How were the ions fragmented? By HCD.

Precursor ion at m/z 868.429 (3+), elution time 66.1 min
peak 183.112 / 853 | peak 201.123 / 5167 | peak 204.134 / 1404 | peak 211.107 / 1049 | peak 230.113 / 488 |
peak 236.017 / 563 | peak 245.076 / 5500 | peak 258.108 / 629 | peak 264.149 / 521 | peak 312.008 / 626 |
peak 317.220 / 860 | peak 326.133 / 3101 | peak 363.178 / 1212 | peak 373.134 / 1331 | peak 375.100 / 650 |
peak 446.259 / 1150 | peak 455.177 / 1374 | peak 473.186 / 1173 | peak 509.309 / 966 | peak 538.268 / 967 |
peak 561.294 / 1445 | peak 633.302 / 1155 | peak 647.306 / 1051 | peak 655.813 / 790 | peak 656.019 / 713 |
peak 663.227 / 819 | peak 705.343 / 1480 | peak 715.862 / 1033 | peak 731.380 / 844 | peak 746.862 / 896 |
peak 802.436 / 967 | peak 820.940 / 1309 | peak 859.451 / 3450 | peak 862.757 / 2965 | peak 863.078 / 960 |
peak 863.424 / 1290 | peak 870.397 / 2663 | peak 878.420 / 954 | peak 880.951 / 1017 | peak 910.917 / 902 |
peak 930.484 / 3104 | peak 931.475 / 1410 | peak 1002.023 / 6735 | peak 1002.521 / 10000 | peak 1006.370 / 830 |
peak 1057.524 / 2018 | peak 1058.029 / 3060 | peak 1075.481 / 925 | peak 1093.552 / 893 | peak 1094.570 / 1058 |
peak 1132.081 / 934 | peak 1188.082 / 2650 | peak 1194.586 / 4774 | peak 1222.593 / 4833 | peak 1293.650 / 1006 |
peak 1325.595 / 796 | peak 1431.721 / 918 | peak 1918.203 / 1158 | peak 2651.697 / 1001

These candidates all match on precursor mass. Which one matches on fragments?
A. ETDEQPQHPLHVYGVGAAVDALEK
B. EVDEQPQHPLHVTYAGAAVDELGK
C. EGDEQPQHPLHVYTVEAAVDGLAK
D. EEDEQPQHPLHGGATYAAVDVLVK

Best fit: B
b and y ions that find a matching peak: 0 for A, 18 for B, 0 for C and 0 for D.

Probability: 0.99
Annotated peaks: 204.134 -> y2; 317.220 -> y3; 446.259 -> y4; 561.294 -> y5; 731.380 -> y7; 802.436 -> y8; 859.451 -> y9; 930.484 -> y10; 1093.552 -> y11; 1194.586 -> y12; 1293.650 -> y13; 715.862 -> y14++; 820.940 -> y16++; 1002.023 -> y19++; 1188.082 -> y22++; 473.186 -> b4; 655.813 -> b11++; 705.343 -> b12++; 538.268 -> y11-H2O++; 880.951 -> y17-NH3++; 1057.524 -> y20-NH3++; 211.107 -> b2-H2O; 326.133 -> b3-H2O; 455.177 -> b4-H2O; 647.306 -> b11-NH3++; 746.862 -> b13-H2O++; 201.123 -> a2; 862.757 -> prec-NH3+++; 230.113 -> int(EQ-CO); 245.076 -> int(DE); 258.108 -> int(EQ); 363.178 -> int(PQH); 373.134 -> int(DEQ); 1002.521 -> y19++ isotope; 1058.029 -> y20-NH3++ isotope